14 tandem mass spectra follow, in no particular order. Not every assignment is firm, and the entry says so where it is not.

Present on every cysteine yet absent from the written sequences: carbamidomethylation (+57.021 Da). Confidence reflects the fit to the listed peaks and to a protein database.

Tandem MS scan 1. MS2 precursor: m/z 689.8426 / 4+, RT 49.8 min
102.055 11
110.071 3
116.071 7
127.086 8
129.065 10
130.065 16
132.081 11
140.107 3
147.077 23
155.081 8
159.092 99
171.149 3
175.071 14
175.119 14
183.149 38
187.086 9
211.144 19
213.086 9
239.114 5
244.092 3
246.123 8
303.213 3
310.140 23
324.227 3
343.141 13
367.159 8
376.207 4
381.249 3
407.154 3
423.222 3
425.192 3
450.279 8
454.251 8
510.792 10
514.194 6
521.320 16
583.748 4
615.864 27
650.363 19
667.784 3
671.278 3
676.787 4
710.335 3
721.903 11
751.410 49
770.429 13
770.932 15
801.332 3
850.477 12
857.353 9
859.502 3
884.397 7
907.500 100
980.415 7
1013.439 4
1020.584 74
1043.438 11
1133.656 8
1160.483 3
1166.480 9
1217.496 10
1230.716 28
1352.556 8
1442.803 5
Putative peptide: unknown

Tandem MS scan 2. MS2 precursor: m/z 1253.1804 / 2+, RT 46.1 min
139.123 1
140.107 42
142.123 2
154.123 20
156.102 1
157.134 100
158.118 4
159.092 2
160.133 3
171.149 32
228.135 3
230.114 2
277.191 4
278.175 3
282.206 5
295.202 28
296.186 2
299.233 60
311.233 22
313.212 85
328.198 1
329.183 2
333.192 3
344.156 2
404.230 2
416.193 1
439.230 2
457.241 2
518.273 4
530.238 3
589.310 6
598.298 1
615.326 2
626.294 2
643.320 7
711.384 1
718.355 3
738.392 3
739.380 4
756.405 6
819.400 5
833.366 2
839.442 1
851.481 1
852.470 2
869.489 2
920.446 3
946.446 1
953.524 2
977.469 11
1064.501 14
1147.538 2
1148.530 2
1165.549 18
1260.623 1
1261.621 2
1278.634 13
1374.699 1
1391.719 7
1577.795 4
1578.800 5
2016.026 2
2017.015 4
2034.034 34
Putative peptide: unknown

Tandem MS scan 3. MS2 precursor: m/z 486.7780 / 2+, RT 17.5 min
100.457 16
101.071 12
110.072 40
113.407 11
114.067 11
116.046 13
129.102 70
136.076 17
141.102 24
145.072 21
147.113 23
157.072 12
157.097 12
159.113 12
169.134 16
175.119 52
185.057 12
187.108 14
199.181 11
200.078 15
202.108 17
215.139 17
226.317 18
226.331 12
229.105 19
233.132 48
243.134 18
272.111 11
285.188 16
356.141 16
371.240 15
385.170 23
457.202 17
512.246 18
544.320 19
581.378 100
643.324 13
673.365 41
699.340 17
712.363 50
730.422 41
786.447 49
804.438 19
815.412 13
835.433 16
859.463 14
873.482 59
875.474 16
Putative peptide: VSLEQQLR 90%
Annotation: 101.071 imm Q, 159.113 a2, 175.119 y1, 187.108 b2, 544.320 y4, 673.365 y5, 786.447 y6, 873.482 y7

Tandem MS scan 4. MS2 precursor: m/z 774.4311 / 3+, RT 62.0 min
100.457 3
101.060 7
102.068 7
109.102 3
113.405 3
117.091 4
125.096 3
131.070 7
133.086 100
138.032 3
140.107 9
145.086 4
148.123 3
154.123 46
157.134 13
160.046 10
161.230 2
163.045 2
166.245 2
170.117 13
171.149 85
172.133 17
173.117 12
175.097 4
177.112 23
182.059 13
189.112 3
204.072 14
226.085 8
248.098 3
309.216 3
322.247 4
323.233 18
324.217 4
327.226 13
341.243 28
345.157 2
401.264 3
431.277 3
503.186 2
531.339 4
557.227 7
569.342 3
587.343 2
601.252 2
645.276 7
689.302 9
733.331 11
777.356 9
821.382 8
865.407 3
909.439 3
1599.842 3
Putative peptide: not identified

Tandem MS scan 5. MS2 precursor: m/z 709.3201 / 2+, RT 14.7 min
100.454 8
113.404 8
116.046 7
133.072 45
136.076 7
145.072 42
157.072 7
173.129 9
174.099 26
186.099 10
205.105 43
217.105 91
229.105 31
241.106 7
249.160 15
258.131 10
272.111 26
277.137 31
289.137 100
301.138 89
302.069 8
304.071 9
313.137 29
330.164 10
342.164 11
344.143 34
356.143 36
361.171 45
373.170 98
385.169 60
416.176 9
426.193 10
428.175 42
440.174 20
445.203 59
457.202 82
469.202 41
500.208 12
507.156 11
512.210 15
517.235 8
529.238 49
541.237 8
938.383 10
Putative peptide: unassigned

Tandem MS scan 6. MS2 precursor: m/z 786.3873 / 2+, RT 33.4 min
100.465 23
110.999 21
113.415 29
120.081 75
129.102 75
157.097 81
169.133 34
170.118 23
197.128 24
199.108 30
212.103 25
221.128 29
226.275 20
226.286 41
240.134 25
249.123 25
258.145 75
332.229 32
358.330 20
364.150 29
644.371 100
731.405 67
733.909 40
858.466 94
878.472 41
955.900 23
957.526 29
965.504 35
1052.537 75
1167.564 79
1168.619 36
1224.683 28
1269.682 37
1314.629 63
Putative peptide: unassigned

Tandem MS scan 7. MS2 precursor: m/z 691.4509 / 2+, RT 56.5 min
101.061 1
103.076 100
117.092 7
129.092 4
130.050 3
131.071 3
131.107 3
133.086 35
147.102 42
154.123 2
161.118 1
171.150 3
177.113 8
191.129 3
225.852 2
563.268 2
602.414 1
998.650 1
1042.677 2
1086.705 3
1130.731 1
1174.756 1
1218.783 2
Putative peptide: no peptide assigned

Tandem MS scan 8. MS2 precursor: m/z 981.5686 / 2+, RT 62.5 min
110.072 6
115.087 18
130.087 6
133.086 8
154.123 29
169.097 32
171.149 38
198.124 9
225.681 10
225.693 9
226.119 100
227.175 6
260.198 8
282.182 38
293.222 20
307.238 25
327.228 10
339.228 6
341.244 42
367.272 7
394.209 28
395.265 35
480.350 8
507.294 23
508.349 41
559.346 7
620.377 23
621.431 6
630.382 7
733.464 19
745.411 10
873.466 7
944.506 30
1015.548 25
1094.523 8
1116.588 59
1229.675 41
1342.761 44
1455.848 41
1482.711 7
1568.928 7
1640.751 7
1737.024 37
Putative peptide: none found

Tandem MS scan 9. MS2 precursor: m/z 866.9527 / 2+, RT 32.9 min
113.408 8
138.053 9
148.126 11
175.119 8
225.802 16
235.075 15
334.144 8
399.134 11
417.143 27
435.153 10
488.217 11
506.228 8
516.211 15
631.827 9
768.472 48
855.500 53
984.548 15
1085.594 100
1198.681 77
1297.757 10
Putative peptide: no confident match

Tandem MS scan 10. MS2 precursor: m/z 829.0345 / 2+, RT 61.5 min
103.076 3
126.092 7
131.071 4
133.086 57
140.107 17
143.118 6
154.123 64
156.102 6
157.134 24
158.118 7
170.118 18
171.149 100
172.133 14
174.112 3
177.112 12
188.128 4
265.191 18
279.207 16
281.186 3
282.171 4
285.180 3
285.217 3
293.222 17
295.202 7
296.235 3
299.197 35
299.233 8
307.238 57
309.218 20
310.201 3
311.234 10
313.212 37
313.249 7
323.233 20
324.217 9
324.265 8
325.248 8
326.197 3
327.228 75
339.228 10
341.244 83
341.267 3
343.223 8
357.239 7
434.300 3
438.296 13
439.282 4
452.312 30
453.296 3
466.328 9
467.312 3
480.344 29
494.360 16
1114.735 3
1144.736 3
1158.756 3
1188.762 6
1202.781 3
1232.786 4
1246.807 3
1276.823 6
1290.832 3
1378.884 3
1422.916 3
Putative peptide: not identified

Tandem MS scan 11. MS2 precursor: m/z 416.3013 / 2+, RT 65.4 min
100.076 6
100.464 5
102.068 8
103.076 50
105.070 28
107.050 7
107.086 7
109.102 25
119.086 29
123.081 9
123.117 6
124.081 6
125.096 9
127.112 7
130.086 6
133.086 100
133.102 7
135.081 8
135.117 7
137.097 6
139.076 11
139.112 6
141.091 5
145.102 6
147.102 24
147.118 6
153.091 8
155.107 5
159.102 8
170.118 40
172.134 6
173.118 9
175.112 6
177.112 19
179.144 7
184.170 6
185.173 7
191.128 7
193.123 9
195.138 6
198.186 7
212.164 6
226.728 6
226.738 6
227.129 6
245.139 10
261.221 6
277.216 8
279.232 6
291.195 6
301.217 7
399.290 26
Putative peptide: no peptide assigned

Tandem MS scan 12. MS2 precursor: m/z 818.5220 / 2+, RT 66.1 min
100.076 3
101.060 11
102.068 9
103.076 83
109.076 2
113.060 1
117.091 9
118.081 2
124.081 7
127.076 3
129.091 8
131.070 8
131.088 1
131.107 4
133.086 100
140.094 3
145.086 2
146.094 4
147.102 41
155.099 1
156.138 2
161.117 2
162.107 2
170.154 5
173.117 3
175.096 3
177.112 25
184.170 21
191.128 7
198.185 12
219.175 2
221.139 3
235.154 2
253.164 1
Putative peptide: not identified

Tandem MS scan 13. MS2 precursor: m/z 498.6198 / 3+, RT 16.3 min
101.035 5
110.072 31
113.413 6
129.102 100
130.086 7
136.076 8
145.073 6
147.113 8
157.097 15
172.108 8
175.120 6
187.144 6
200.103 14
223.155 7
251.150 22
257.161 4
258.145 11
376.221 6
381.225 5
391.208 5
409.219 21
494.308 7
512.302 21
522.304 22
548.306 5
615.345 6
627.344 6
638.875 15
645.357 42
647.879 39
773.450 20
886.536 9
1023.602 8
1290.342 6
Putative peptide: unidentified

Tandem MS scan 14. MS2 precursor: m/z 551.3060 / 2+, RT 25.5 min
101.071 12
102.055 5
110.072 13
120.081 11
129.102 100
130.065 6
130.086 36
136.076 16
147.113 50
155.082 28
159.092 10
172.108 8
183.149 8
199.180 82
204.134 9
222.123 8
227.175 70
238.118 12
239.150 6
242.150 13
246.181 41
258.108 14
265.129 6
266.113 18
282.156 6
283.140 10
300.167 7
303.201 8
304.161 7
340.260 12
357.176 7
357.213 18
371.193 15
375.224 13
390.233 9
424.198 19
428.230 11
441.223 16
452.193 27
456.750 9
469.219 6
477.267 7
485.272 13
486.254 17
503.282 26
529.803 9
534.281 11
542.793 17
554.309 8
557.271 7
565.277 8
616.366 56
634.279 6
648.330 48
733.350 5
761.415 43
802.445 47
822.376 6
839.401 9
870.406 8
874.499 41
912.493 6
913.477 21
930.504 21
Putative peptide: none found

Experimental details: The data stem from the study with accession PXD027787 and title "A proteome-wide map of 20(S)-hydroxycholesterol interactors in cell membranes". The analysed material came from Mus musculus. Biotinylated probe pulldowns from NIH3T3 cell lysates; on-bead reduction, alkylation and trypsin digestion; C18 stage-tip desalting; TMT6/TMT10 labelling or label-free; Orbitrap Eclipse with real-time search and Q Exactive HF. Experimental condition: strain: NIH3T3; material: cell lysate; extract: biotinylated 20(S)-hydroxycholesterol probe pulldown. Proteins were proteolysed with trypsin. The fragmentation method was HCD.